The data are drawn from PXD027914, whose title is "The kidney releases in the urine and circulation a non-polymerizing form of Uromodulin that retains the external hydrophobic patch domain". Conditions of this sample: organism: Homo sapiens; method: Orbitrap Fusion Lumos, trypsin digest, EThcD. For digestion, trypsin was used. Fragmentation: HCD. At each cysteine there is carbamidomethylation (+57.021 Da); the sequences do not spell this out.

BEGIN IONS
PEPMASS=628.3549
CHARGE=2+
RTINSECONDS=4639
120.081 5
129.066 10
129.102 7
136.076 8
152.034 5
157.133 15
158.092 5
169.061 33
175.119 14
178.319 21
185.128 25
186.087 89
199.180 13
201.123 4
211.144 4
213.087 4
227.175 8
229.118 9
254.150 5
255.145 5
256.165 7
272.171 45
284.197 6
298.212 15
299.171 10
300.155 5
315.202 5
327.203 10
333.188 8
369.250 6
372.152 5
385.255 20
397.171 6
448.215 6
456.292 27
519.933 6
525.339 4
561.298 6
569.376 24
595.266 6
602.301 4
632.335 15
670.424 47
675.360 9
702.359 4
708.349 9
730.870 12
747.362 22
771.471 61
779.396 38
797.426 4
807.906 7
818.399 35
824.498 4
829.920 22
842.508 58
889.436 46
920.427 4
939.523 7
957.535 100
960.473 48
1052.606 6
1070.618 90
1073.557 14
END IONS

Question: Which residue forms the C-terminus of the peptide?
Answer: Arginine, R.

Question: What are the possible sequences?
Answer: GQLDATTLAIPR (0.99)

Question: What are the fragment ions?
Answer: 158.092 a(2), 169.061 b(2)-NH3, 175.119 y(1), 186.087 b(2), 201.123 int LD-CO, 211.144 int IP, 229.118 int LD, 255.145 y(2)-NH3, 272.171 y(2), 299.171 b(3), 300.155 int LDA, 327.203 y(6)-NH3 2+, 385.255 y(3), 397.171 b(4)-NH3, 456.292 y(4), 569.376 y(5), 670.424 y(6), 771.471 y(7), 824.498 y(8)-H2O, 842.508 y(8), 939.523 y(9)-H2O, 957.535 y(9), 1052.606 y(10)-H2O, 1070.618 y(10)
Likely also present: ALLAAADALDASR, charge 2, m/z 629.34; its peaks: 185.128 b(2), 298.212 b(3), 333.188 y(3), 369.250 b(4), 448.215 y(4), 561.298 y(5), 632.335 y(6), 747.362 y(7), 818.399 y(8), 889.436 y(9), 960.473 y(10), 1073.557 y(11)